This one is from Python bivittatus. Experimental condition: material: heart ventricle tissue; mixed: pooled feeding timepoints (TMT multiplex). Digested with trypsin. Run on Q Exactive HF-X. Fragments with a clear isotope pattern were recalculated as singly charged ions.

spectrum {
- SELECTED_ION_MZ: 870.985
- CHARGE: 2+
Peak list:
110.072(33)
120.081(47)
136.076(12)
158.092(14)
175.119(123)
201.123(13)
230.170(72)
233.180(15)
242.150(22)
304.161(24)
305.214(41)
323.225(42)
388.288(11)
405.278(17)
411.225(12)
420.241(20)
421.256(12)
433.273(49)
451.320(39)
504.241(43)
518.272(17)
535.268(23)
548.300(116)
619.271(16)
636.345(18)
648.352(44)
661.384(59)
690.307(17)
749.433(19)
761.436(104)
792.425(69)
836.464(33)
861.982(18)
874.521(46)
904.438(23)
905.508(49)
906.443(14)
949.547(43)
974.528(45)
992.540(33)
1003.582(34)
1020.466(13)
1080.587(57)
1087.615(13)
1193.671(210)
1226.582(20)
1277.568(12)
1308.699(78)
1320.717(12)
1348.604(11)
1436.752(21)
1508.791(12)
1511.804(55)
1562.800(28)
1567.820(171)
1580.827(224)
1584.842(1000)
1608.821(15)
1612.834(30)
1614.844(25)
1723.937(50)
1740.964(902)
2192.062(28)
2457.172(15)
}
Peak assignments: 175.119 -> y1 | 421.256 -> y3 | 636.345 -> y5 | 749.433 -> y6 | 836.464 -> y7 | 949.547 -> y8 | 1080.587 -> y9 | 1193.671 -> y10 | 1308.699 -> y11 | 433.273 -> b1 | 548.300 -> b2 | 661.384 -> b3 | 792.425 -> b4 | 905.508 -> b5 | 992.540 -> b6 | 1320.717 -> b9 | 158.092 -> y1-NH3 | 518.272 -> y4-NH3 | 974.528 -> b6-H2O | 1087.615 -> b7-H2O | 405.278 -> a1 | 861.982 -> precursor-H2O++ | 1740.964 -> precursor | 120.081 -> F immonium | 305.214 -> intact tag
ID: (tmtpro)-QDLMLSITNFVR
Assignment confidence: 0.99
Could also be: -
Formula: C71[13C]7H130N18[15N]2O22S; Monoisotopic mass: 1739.9565 Da; Bonds covered: 9 of 11; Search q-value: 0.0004; Organism: Python bivittatus; Measured neutral mass: 1739.955 Da